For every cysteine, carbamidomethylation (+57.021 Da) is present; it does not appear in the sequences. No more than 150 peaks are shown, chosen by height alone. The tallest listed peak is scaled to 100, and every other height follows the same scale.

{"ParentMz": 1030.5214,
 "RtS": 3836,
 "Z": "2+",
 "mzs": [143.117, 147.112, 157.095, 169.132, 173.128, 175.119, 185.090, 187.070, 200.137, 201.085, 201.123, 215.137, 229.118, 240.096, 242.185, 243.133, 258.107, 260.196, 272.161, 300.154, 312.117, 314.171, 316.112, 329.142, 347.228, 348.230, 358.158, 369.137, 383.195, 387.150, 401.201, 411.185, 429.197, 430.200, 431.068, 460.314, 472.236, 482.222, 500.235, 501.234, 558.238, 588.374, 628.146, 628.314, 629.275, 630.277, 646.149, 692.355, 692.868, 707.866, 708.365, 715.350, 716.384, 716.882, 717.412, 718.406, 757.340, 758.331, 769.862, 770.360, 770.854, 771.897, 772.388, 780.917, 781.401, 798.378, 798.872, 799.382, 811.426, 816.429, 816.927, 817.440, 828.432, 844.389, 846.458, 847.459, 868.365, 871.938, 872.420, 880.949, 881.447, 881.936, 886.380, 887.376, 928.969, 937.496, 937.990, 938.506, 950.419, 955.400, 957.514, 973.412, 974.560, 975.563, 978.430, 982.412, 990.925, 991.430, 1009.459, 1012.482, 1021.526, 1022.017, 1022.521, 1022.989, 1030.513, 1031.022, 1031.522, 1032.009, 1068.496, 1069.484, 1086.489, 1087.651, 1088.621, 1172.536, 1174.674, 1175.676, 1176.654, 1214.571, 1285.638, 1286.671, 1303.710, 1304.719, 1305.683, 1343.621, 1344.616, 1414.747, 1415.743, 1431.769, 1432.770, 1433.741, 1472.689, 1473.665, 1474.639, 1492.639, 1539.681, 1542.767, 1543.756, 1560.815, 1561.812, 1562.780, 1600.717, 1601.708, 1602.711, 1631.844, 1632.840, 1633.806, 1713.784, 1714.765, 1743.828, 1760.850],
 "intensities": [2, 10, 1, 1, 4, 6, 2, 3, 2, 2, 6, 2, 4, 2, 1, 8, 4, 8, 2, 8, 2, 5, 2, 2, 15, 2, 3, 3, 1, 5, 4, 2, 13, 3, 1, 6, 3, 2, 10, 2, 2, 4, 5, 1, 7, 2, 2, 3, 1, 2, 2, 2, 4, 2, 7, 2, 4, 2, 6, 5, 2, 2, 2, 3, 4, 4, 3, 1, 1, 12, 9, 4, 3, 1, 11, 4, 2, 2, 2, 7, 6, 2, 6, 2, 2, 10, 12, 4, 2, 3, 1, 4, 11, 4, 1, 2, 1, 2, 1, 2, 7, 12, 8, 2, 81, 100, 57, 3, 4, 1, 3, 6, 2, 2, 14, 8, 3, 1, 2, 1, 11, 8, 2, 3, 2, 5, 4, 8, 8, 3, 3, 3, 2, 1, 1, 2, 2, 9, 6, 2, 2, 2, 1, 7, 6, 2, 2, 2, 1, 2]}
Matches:
1. ADLEAQ[Deamidated]QESLKEEQLSLK, 99%
Calculated monoisotopic mass: 2059.0321 Da
Explained intensity: 54%
Cleavages seen: 16 of 17
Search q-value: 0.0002
Peak annotations:
  347.228 y_3
  1174.674 y_10
  429.197 b_4
  937.990 y_16^2+ iso1
  816.429 y_14^2+
  1022.017 parent-NH3^2+
  1303.710 y_11
  974.560 y_8
  846.458 y_7
  937.496 y_16^2+
  500.235 b_5
  147.112 y_1
  816.927 y_14^2+ iso1
  1560.815 y_13
  300.154 b_3
  260.196 y_2
  1175.676 y_10 iso1
  1431.769 y_12
  1304.719 y_11 iso1
  1432.770 y_12 iso1
  1022.521 parent-NH3^2+ iso1
  243.133 LE internal
  1021.526 parent-H2O^2+
  1631.844 y_14
  629.275 b_6
  717.412 y_6
  880.949 y_15^2+
  201.123 SL internal
  881.447 y_15^2+ iso1
  460.314 y_4
  886.380 b_8
  1561.812 y_13 iso1
  1632.840 y_14 iso1
  1087.651 y_9
  387.150 Q[Deamidated]QE internal
  314.171 LEA internal
  1414.747 y_12-NH3
  173.128 SL-CO internal
  973.412 b_9
  757.340 b_7
  588.374 y_5
  847.459 y_7 iso1
  229.118 DL internal
  716.384 y_12^2+
  975.563 y_8 iso1
  401.201 a_4
  258.107 Q[Deamidated]Q internal
  1068.496 b_10-H2O
  1415.743 y_12-NH3 iso1
  430.200 b_4 iso1
  780.917 y_13^2+
  1343.621 b_12
  828.432 y_7-H2O
  1472.689 b_13
  1086.489 b_10
  369.137 Q[Deamidated]QE-H2O internal
  955.400 b_9-H2O
  187.070 b_2
  348.230 y_3 iso1
  1713.784 b_15
  411.185 b_4-H2O
  872.420 y_15-NH3^2+
  1600.717 b_14
  887.376 b_8 iso1
  482.222 b_5-H2O
  772.388 y_13-NH3^2+
  215.137 LE-CO internal
  716.882 y_12^2+ iso1
  1344.616 b_12 iso1
  707.866 y_12-NH3^2+
  272.161 a_3
  871.938 y_15-H2O^2+
  771.897 y_13-H2O^2+
  708.365 y_12-NH3^2+ iso1
  928.969 y_16-NH3^2+
  501.234 b_5 iso1
  1601.708 b_14 iso1
  630.277 b_6 iso1
  868.365 b_8-H2O
  957.514 y_8-NH3
  1286.671 y_11-NH3
  242.185 y_2-H2O
  1214.571 b_11
  1069.484 b_10-NH3
  1602.711 b_14 iso2

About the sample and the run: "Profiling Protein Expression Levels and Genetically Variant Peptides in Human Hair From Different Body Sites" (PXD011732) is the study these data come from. Taxonomy: Homo sapiens. Enzyme used for proteolysis: trypsin. Instrument: Q Exactive, HCD.